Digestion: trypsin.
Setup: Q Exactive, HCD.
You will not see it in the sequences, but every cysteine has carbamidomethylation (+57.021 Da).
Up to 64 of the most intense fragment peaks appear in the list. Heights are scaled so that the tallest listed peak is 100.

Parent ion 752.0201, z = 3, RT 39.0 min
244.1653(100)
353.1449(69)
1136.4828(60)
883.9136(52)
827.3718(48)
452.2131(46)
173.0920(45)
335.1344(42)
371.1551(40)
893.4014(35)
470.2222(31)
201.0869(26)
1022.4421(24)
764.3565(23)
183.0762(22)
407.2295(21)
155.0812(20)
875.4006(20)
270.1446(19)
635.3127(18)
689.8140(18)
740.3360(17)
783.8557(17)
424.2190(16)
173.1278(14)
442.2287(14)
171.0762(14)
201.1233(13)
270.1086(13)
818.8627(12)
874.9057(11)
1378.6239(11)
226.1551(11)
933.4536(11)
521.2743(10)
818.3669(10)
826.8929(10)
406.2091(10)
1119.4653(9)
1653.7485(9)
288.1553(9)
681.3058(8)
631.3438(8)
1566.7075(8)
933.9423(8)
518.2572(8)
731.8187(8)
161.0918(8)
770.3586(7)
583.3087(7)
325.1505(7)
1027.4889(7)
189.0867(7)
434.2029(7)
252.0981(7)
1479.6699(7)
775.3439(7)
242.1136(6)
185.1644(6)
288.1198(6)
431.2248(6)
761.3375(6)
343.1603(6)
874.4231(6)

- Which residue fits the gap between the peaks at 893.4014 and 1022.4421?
  Measured gap 129.0407 versus residue mass 129.0426: a match to glutamate (E).

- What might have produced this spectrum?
  EASTVLSSTK[GG]NEEENNYPK
Match confidence: secure, 99%

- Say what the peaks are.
  161.0918 → ST-28 internal
171.0762 → ST-18 internal
173.0920 → a2
173.1278 → TV-28 internal
183.0762 → b2-18
189.0867 → ST internal
201.0869 → b2
201.1233 → TV internal
226.1551 → y2-18
244.1653 → y2
270.1086 → b3-18
270.1446 → STV-18 internal
288.1198 → b3
288.1553 → STV internal
371.1551 → b4-18
407.2295 → y3
431.2248 → STK[GG] internal
470.2222 → b5-18
518.2572 → SSTK[GG] internal
521.2743 → y4
583.3087 → b6-18
635.3127 → y5
681.3058 → y10-17(2+)
689.8140 → y10(2+)
731.8187 → y11-17(2+)
740.3360 → y11(2+)
764.3565 → y6
775.3439 → y12-17(2+)
783.8557 → y12(2+)
818.3669 → y13-18(2+)
818.8627 → y13-17(2+)
827.3718 → y13(2+)
874.9057 → y14-18(2+)
875.4006 → y14-18(2+) M+1
883.9136 → y14(2+)
893.4014 → y7
933.4536 → y15(2+)
1022.4421 → y8
1027.4889 → y17(2+)
1119.4653 → y9-17
1136.4828 → y9
1378.6239 → y10
1479.6699 → y11
1566.7075 → y12
1653.7485 → y13

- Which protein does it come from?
  Myeloid cell nuclear differentiation antigen-like protein (Mndal, D0QMC3), residues 508 to 526.